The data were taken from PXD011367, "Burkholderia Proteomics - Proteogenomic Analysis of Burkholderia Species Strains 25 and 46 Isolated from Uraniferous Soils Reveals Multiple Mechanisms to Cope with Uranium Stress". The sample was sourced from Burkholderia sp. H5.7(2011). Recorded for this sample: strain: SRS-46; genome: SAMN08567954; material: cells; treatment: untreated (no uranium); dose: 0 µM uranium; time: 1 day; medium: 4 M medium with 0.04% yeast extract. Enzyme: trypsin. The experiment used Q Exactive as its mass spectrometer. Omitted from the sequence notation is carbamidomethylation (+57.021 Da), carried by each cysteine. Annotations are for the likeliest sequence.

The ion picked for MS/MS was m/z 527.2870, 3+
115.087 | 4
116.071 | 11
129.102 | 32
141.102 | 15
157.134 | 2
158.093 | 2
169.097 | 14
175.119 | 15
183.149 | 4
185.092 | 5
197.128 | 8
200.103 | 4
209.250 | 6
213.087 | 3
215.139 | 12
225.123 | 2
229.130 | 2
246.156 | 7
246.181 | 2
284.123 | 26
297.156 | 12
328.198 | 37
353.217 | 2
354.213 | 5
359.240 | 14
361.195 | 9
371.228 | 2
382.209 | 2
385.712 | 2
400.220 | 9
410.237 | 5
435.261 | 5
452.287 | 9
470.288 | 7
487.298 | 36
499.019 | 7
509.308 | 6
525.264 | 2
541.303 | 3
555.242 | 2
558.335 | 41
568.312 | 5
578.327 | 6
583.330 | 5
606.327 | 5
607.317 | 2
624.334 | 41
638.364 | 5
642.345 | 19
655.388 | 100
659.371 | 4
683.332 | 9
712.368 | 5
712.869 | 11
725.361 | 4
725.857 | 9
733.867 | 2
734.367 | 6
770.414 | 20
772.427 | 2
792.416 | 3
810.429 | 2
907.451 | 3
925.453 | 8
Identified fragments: -
Rank 1: no confident match
Neutral mass: 1578.839 Da